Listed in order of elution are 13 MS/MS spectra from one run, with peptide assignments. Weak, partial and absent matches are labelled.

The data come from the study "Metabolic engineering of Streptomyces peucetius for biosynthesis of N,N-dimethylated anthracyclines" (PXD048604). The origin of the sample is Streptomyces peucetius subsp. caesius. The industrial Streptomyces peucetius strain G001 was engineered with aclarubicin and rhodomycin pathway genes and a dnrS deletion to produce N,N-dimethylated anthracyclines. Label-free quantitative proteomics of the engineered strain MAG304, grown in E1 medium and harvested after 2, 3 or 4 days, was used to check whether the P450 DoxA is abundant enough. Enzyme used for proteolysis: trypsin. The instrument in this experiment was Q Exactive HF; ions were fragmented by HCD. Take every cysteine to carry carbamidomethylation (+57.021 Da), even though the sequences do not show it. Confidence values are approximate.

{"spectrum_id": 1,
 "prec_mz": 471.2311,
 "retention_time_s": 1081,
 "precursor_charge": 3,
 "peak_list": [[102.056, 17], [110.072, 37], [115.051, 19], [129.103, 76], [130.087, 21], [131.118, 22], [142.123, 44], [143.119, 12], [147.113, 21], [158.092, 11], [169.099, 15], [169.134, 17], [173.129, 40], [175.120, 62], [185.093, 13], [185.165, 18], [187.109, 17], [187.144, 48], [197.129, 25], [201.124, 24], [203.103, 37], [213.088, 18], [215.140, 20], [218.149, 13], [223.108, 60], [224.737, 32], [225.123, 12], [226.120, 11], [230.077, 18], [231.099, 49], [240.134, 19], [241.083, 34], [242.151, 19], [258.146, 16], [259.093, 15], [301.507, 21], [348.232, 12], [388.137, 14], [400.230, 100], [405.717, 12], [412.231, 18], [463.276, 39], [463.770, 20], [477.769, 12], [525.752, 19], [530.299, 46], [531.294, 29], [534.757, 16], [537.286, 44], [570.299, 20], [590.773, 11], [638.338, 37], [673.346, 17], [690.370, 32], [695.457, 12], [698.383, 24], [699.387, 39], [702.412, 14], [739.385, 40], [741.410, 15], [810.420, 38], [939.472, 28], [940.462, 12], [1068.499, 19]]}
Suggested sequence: ITEEEATTHPQR
ID confidence: firm
Chemical formula: C58H94N18O23 | Intensity explained: 35% | Bonds covered: 9 of 11 | Residues whose order the peaks leave open: I1-T2, P10-Q11
Fragment matches:
175.120: y(1)
400.230: y(3)
537.286: y(4)
638.338: y(5)
739.385: y(6)
810.420: y(7)
405.717: y(7)²⁺
939.472: y(8)
1068.499: y(9)
534.757: y(9)²⁺
215.140: b(2)
158.092: y(1)-NH3
525.752: y(9)-H2O²⁺
590.773: y(10)-NH3²⁺
197.129: b(2)-H2O
187.144: a(2)
388.137: internal EEE
102.056: Imm-E
110.072: Imm-H

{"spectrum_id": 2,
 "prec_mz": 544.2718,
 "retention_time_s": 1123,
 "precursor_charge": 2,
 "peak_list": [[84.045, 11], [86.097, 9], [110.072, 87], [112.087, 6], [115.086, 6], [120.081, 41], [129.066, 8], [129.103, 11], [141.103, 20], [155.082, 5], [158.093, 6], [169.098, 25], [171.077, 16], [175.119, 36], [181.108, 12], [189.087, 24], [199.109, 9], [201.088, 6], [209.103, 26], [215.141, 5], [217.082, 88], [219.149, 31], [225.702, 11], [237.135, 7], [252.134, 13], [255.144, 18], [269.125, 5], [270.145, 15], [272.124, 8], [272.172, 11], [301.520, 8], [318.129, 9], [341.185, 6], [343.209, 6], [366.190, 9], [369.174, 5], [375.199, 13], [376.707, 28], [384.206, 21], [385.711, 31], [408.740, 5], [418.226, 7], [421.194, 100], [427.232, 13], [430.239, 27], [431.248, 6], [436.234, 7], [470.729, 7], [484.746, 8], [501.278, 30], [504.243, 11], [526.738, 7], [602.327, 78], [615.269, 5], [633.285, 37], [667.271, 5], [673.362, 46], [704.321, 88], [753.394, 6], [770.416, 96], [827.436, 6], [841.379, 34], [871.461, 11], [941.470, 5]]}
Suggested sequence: TDTPATASAPR
ID confidence: firm
Chemical formula: C44H74N14O18 | Intensity explained: 50% | Bonds covered: 9 of 10 | Residues whose order the peaks leave open: T1-D2
Fragment matches:
175.119: y(1)
272.172: y(2)
343.209: y(3)
430.239: y(4)
501.278: y(5)
602.327: y(6)
673.362: y(7)
770.416: y(8)
385.711: y(8)²⁺
871.461: y(9)
436.234: y(9)²⁺
217.082: b(2)
318.129: b(3)
158.093: y(1)-NH3
255.144: y(2)-NH3
753.394: y(8)-NH3
376.707: y(8)-H2O²⁺
427.232: y(9)-H2O²⁺
484.746: y(10)-H2O²⁺
189.087: a(2)
141.103: internal PA-CO
169.098: internal PA
199.109: internal TP
252.134: internal TPA-H2O
270.145: internal TPA
341.185: internal PATA
112.087: Imm-R-NH3

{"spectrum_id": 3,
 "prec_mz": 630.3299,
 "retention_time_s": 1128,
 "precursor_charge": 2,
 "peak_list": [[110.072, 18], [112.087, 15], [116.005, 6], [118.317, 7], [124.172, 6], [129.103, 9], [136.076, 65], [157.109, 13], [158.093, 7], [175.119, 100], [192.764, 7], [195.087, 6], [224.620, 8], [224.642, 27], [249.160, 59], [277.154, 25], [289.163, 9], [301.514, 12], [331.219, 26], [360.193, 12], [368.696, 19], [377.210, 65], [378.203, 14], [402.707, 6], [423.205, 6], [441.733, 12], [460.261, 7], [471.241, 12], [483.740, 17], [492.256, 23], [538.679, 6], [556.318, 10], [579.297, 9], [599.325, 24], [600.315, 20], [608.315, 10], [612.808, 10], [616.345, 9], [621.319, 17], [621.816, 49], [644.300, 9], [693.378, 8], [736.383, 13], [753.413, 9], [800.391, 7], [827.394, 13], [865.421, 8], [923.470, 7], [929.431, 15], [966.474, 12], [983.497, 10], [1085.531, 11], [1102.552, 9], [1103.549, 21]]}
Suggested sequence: YLTEHGVERR
ID confidence: firm
Chemical formula: C54H86N18O17 | Intensity explained: 75% | Bonds covered: 7 of 9 | Residues whose order the peaks leave open: Y1-L2, G6-V7
Fragment matches:
175.119: y(1)
331.219: y(2)
460.261: y(3)
616.345: y(5)
753.413: y(6)
377.210: y(6)²⁺
441.733: y(7)²⁺
983.497: y(8)
492.256: y(8)²⁺
277.154: b(2)
378.203: b(3)
644.300: b(5)
800.391: b(7)
929.431: b(8)
1085.531: b(9)
157.109: y(1)-H2O
158.093: y(1)-NH3
599.325: y(5)-NH3
736.383: y(6)-NH3
368.696: y(6)-NH3²⁺
865.421: y(7)-NH3
966.474: y(8)-NH3
483.740: y(8)-NH3²⁺
360.193: b(3)-H2O
249.160: a(2)
621.319: precursor-H2O²⁺
621.816: precursor-NH3²⁺
195.087: internal HG
110.072: Imm-H
112.087: Imm-R-NH3
136.076: Imm-Y

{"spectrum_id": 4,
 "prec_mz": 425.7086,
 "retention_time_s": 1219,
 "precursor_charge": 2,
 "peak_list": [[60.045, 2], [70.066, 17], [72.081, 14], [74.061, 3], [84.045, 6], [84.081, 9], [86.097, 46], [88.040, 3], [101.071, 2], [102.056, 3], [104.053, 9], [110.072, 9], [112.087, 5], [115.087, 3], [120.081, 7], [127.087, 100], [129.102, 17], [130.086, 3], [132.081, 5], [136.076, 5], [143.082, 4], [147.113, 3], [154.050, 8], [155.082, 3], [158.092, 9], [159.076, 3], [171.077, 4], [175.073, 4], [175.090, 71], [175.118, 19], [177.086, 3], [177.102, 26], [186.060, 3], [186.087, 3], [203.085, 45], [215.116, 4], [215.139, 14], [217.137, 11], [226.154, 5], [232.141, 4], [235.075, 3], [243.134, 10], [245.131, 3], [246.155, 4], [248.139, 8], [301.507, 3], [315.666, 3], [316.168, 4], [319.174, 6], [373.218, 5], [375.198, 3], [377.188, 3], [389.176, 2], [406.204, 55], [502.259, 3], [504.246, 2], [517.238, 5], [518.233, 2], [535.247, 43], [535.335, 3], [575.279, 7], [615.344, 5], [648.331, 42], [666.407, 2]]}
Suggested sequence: AMLESSGR
ID confidence: firm
Chemical formula: C33H59N11O13S | Intensity explained: 58% | Bonds covered: 6 of 7 | Residues whose order the peaks leave open: A1-M2
Fragment matches:
175.118: y(1)
232.141: y(2)
319.174: y(3)
406.204: y(4)
535.247: y(5)
648.331: y(6)
203.085: b(2)
316.168: b(3)
158.092: y(1)-NH3
215.116: y(2)-NH3
389.176: y(4)-NH3
517.238: y(5)-H2O
315.666: y(6)-H2O²⁺
175.090: a(2)
175.073: internal SS
215.139: internal LE-CO
217.137: internal ML-CO
243.134: internal LE
245.131: internal ML
60.045: Imm-S
84.045: Imm-E-H2O
86.097: Imm-L/I
102.056: Imm-E
104.053: Imm-M
112.087: Imm-R-NH3

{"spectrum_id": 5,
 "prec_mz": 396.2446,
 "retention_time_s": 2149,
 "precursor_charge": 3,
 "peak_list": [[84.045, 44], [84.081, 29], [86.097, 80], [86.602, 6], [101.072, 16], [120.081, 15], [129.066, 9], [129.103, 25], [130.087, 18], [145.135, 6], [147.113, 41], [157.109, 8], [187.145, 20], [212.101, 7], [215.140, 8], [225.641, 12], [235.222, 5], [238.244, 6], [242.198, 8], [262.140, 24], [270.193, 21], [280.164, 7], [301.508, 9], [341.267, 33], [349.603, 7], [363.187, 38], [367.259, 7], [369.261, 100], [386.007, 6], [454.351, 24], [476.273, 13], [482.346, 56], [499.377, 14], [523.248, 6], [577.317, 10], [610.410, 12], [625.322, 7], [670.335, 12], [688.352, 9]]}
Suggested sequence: RLVLQTITDK
ID confidence: firm
Chemical formula: C52H95N15O16 | Intensity explained: 81% | Bonds covered: 8 of 9 | Residues whose order the peaks leave open: R1-L2
Fragment matches:
147.113: y(1)
262.140: y(2)
363.187: y(3)
476.273: y(4)
577.317: y(5)
270.193: b(2)
369.261: b(3)
482.346: b(4)
610.410: b(5)
129.103: y(1)-H2O
130.087: y(1)-NH3
688.352: y(6)-NH3
242.198: a(2)
341.267: a(3)
454.351: a(4)
187.145: internal TI-CO
215.140: internal TI
84.045: Imm-Q-NH3
84.081: Imm-K-NH3
86.097: Imm-L/I
101.072: Imm-Q

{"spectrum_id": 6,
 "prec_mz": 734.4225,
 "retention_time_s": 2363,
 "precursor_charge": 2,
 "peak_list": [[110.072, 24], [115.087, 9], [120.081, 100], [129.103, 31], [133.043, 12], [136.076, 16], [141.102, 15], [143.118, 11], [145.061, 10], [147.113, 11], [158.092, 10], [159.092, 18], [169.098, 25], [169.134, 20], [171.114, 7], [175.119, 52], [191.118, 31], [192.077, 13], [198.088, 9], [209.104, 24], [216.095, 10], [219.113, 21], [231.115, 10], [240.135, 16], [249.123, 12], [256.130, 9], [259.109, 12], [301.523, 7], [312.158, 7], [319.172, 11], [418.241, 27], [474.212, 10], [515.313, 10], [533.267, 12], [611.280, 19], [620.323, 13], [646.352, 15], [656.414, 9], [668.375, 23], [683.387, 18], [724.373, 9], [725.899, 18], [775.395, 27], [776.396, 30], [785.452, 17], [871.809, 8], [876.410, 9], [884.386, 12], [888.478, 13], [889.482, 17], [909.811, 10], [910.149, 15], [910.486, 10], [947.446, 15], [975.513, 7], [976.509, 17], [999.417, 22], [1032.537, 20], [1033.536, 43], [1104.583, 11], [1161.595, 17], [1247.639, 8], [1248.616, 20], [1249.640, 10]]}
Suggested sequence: RALGGLDEPTLVAR
ID confidence: tentative
Fragment matches:
175.119: y(1)
656.414: y(6)
785.452: y(7)
683.387: b(7)
158.092: y(1)-NH3
725.899: precursor-NH3²⁺
Probably mixed in: FASGAGSIELDAATR, 2+, precursor 733.37. Ions: b(2) 219.113, y(4) 418.241, y(5) 533.267, y(6) 646.352, y(7) 775.395, y(8) 888.478, y(9) 975.513, y(10) 1032.537

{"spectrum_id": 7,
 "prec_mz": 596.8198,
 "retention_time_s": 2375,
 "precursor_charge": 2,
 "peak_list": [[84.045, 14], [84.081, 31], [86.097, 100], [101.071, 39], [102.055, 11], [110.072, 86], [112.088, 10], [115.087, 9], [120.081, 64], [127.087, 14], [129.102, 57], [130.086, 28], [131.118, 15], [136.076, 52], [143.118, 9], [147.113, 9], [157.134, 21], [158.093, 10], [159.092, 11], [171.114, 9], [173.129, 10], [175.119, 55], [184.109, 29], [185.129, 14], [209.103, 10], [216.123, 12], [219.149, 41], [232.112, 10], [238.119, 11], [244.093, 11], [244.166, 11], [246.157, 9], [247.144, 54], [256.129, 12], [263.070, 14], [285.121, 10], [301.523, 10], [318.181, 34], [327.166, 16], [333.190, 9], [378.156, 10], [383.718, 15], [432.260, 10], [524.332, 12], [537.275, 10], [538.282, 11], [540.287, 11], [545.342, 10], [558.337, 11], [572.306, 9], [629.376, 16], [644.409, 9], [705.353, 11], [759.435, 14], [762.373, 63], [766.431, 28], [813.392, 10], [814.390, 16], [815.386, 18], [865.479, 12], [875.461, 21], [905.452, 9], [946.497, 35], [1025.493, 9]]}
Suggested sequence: VFALGGSVEASR
ID confidence: firm
Chemical formula: C52H85N15O17 | Intensity explained: 40% | Bonds covered: 6 of 11 | Residues whose order the peaks leave open: V1-F2, G6-E9, A10-S11
Fragment matches:
175.119: y(1)
333.190: y(3)
705.353: y(7)
762.373: y(8)
875.461: y(9)
946.497: y(10)
247.144: b(2)
318.181: b(3)
158.093: y(1)-NH3
538.282: y(11)-H2O²⁺
219.149: a(2)
84.045: Imm-E-H2O
86.097: Imm-L/I
102.055: Imm-E
112.088: Imm-R-NH3
120.081: Imm-F
Probably mixed in: ALAHGWGAAGHDVLLGSR, 3+, precursor 596.65. Ions: b(2) 185.129, y(4) 432.260, y(5) 545.342, y(6) 644.409, y(7) 759.435

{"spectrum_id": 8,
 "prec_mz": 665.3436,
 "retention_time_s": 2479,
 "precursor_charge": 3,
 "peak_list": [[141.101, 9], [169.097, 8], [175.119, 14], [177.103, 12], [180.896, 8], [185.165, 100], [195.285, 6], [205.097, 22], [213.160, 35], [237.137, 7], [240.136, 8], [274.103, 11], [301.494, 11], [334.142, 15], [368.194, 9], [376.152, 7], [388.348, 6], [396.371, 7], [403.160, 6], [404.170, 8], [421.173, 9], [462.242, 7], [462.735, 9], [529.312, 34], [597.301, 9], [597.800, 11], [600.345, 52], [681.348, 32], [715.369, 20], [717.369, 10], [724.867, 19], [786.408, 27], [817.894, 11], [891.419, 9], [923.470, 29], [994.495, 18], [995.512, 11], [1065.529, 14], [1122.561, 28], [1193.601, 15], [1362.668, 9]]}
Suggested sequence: LVFGESPAAGAAHADAPLSGR
ID confidence: firm
Chemical formula: C87H136N26O28 | Intensity explained: 85% | Bonds covered: 14 of 20 | Residues whose order the peaks leave open: L1-V2, G4-E5, P7-A8, P17-G20
Fragment matches:
175.119: y(1)
529.312: y(5)
600.345: y(6)
715.369: y(7)
786.408: y(8)
923.470: y(9)
462.242: y(9)²⁺
994.495: y(10)
1065.529: y(11)
1122.561: y(12)
1193.601: y(13)
597.301: y(13)²⁺
681.348: y(15)²⁺
724.867: y(16)²⁺
817.894: y(18)²⁺
891.419: y(19)²⁺
213.160: b(2)
185.165: a(2)
141.101: internal PA-CO
169.097: internal PA
177.103: internal FG-CO
205.097: internal FG
240.136: internal PAA
274.103: internal GES
334.142: internal FGE
368.194: internal PAAGA
421.173: internal FGES
597.800: y(13)²⁺ isotope

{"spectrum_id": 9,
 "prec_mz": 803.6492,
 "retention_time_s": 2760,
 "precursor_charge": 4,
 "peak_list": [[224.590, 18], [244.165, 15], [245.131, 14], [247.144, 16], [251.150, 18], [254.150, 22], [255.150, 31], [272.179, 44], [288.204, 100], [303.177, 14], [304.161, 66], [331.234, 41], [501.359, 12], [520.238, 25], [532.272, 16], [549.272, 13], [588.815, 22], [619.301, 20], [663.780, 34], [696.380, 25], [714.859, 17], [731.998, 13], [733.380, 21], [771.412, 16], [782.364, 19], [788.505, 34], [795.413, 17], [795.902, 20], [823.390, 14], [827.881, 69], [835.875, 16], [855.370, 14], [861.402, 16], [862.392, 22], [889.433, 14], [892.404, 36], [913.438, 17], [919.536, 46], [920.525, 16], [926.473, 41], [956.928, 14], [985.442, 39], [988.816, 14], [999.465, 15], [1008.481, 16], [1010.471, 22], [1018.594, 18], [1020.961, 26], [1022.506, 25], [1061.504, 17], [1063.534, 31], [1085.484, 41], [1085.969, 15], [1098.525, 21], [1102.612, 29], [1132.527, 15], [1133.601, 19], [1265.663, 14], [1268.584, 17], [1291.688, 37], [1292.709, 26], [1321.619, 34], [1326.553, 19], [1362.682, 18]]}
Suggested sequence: ALSM(+15.99)GADKAVHVEDDDLHGTDVMGTSLVLAK
ID confidence: good
Chemical formula: C135H223N37O49S2 | Intensity explained: 23% | Bonds covered: 11 of 30 | Residues whose order the peaks leave open: A1-A9, V10-H11, E13-D16, G19-T20, M23-V28, L29-A30
Fragment matches:
331.234: y(3)
919.536: y(9)
1018.594: y(10)
1133.601: y(11)
1291.688: y(13)
771.412: y(15)²⁺
1008.481: y(19)²⁺
861.402: b(9)
549.272: b(11)²⁺
835.875: b(16)²⁺
892.404: b(17)²⁺
731.998: b(21)³⁺
1022.506: b(30)³⁺
999.465: y(19)-H2O²⁺
254.150: b(3)-H2O
244.165: a(3)

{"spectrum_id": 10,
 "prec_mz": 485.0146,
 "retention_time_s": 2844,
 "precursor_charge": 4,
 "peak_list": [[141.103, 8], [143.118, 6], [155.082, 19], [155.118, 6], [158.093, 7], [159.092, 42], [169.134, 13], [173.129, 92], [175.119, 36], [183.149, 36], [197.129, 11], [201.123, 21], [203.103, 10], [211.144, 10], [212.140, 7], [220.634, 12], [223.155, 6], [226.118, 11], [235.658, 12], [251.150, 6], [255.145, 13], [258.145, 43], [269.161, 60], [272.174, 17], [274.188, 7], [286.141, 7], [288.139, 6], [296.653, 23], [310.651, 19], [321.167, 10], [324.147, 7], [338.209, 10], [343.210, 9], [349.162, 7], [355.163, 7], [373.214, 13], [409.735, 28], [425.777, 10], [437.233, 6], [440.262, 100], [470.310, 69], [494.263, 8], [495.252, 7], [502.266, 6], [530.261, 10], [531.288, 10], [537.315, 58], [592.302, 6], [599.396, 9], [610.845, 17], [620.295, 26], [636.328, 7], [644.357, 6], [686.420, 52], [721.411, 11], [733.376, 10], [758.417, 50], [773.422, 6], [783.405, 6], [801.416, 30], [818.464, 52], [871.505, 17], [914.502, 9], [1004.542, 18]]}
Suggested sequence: TVPGAAWHIWPGGHPVVR
ID confidence: good
Chemical formula: C92H133N27O20 | Intensity explained: 37% | Bonds covered: 8 of 17 | Residues whose order the peaks leave open: T1-V2, P3-H8, G12-H14, P15-V16
Fragment matches:
175.119: y(1)
274.188: y(2)
470.310: y(4)
235.658: y(4)²⁺
721.411: y(7)
818.464: y(8)
409.735: y(8)²⁺
1004.542: y(9)
373.214: y(10)³⁺
201.123: b(2)
158.093: y(1)-NH3
494.263: y(9)-NH3²⁺
783.405: y(14)-NH3²⁺
173.129: a(2)
226.118: internal PGA
349.162: internal PGGH
437.233: internal WHI
620.295: internal PGAAWH
159.092: Imm-W

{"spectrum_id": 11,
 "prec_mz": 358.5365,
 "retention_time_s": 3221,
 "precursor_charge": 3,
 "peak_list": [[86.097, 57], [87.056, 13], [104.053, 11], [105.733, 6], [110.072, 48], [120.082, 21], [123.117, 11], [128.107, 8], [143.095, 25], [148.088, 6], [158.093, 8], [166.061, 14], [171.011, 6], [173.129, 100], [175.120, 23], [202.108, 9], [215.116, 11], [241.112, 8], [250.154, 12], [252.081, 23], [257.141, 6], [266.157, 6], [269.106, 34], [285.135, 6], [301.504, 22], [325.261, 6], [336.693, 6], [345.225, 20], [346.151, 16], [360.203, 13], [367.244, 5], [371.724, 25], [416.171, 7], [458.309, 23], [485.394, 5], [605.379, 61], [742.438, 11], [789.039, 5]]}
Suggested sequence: SLMHFLGLR
ID confidence: firm
Chemical formula: C49H80N14O11S | Intensity explained: 66% | Bonds covered: 5 of 8 | Residues whose order the peaks leave open: S1-M3, G7-L8
Fragment matches:
175.120: y(1)
345.225: y(3)
458.309: y(4)
605.379: y(5)
742.438: y(6)
371.724: y(6)²⁺
158.093: y(1)-NH3
173.129: a(2)
241.112: internal MH-CO
257.141: internal HF-CO
269.106: internal MH
285.135: internal HF
86.097: Imm-L/I
104.053: Imm-M
110.072: Imm-H
120.082: Imm-F

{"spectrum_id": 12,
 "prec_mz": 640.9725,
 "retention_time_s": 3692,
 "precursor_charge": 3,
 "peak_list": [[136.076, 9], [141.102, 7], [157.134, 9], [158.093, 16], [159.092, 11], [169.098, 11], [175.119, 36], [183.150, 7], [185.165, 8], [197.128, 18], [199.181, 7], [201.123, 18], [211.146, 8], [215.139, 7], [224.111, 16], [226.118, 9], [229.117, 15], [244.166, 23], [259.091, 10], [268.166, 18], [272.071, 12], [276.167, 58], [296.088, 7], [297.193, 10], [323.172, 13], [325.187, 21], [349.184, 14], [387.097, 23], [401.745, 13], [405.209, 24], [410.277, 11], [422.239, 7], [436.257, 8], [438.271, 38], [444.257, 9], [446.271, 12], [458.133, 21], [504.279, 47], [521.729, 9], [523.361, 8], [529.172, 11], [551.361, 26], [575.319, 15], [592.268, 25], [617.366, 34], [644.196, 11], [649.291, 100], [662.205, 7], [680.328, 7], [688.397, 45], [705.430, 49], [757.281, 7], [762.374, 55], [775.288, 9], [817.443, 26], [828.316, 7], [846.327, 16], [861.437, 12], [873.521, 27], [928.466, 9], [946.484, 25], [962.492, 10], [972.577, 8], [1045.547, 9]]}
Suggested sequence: ECDAADLALTVLGGGESSR
ID confidence: firm
Chemical formula: C77H129N23O32S | Intensity explained: 33% | Bonds covered: 10 of 18 | Residues whose order the peaks leave open: E1-D6, G14-E16
Fragment matches:
175.119: y(1)
349.184: y(3)
592.268: y(6)
649.291: y(7)
762.374: y(8)
861.437: y(9)
962.492: y(10)
662.205: b(6)
775.288: b(7)
846.327: b(8)
158.093: y(1)-NH3
272.071: b(2)-H2O
387.097: b(3)-H2O
458.133: b(4)-H2O
529.172: b(5)-H2O
644.196: b(6)-H2O
757.281: b(7)-H2O
828.316: b(8)-H2O

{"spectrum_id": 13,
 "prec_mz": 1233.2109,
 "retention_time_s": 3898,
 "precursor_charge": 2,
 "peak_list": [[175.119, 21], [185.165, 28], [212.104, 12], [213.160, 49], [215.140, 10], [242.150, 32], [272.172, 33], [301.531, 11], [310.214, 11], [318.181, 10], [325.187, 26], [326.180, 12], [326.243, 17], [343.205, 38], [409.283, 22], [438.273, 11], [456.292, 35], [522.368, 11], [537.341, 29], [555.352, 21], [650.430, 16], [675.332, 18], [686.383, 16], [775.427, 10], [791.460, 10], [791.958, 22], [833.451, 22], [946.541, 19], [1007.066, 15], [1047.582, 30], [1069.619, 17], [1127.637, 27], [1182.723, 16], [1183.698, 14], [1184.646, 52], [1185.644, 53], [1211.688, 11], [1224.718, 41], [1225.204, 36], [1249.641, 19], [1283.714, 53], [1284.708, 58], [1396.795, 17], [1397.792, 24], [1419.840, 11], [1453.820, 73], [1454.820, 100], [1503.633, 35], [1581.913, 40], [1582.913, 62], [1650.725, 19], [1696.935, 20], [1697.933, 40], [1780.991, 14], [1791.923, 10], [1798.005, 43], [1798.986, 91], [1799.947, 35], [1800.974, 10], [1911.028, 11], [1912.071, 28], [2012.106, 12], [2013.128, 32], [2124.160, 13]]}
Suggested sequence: LVLQTITDKGIVHTLFTEIAPR
ID confidence: firm
Chemical formula: C113H189N29O32 | Intensity explained: 64% | Bonds covered: 19 of 21 | Residues whose order the peaks leave open: L1-V2, T17-E18
Fragment matches:
175.119: y(1)
272.172: y(2)
343.205: y(3)
456.292: y(4)
686.383: y(6)
833.451: y(7)
946.541: y(8)
1047.582: y(9)
1184.646: y(10)
1283.714: y(11)
1396.795: y(12)
1453.820: y(13)
1581.913: y(14)
791.460: y(14)²⁺
1696.935: y(15)
1798.005: y(16)
2012.106: y(18)
213.160: b(2)
326.243: b(3)
555.352: b(5)
1069.619: b(10)
1182.723: b(11)
326.180: y(3)-NH3
537.341: b(5)-H2O
650.430: b(6)-H2O
185.165: a(2)
215.140: internal TI
242.150: internal LQ
1185.644: y(10) isotope
1284.708: y(11) isotope
1397.792: y(12) isotope
1454.820: y(13) isotope
1582.913: y(14) isotope
1697.933: y(15) isotope